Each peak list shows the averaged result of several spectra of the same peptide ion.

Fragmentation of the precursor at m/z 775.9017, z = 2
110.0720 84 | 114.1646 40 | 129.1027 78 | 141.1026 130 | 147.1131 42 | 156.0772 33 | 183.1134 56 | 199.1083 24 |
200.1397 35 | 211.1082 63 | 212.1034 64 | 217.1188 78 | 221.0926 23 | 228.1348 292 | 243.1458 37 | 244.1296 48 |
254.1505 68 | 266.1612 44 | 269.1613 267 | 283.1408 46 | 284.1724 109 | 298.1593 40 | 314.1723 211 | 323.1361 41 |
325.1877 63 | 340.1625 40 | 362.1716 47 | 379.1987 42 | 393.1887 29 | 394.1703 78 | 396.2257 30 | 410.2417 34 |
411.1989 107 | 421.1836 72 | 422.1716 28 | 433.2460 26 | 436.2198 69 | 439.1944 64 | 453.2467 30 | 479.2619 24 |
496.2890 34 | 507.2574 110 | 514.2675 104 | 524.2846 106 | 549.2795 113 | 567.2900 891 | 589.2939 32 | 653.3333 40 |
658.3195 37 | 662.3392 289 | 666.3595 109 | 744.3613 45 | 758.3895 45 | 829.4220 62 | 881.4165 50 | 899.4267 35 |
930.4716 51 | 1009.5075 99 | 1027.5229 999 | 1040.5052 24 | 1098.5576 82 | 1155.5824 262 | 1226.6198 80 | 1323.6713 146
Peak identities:
147.1131: y1 +K
284.1724: y2 +H
567.2900: y5 +PGE
666.3595: y6 +V
829.4220: y7 +Y
930.4716: y8 +T
1027.5229: y9 +P
514.2675: y9 2+
1098.5576: y10 +A
1155.5824: y11 +G
1226.6198: y12 +A
1323.6713: y13 +P
662.3392: y13 2+
228.1348: b2 +IN
325.1877: b3 +P
396.2257: b4 +A
453.2467: b5 +G
524.2846: b6 +A
129.1027: y1-H2O
266.1612: y2-H2O
549.2795: y5-H2O
1009.5075: y9-H2O
653.3333: y13-H2O 2+
211.1082: b2-NH3
379.1987: b4-NH3
436.2198: b5-NH3
507.2574: b6-NH3
200.1397: a2
496.2890: a6
199.1083: int. PT
212.1034: int. NP
254.1505: int. VPG
283.1408: int. NPA
340.1625: int. NPAG
362.1716: int. PTY
421.1836: int. PGEH
110.0720: imm(H)
Top hit: INPAGAPTYVPGEHK (high)
Modifications: none
Theoretical neutral mass: 1549.7889 Da
Share of listed intensity explained: 75%

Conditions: Organism(s): Escherichia coli. How were the ions fragmented? By HCD.